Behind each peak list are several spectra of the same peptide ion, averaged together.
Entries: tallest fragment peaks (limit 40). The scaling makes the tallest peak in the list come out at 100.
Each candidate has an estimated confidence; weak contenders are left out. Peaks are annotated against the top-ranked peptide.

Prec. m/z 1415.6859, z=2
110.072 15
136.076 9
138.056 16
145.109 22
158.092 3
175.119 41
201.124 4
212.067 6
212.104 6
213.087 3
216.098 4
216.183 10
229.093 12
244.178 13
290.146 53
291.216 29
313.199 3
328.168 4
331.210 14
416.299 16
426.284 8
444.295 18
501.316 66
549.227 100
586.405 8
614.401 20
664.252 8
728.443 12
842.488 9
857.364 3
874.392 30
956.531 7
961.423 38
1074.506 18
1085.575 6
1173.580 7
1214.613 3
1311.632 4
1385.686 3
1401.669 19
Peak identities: 175.119 y1, 290.146 y2, 549.227 y5, 664.252 y6, 874.392 y8, 961.423 y9, 1074.506 y10, 1173.580 y11, 1401.669 y13, 244.178 b1, 331.210 b2, 444.295 b3, 501.316 b4, 614.401 b5, 728.443 b6, 842.488 b7, 956.531 b8, 1085.575 b9, 1214.613 b10, 158.092 y1-NH3, 857.364 y8-NH3, 313.199 b2-H2O, 426.284 b3-H2O, 1311.632 b11-NH3, 216.183 a1, 416.299 a3, 586.405 a5, 201.124 SL internal, 216.098 NT internal, 229.093 NN internal, 328.168 PMV internal, 145.109 cleaved tag
ID: [iTRAQ4plex]-VSLGINNNEENTPMVISPLDGSDDR (prob. 99%)
PTMs: an iTRAQ 4-plex tag on the N-terminus; Molecular formula: C114[13C]3H192N33[15N]O45S; Stretches of unproven order: N11-T12, P13-M14, P18-L19, G21-D23

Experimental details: The sample analysed here came from Plasmodium falciparum. Fragmentation was done with HCD.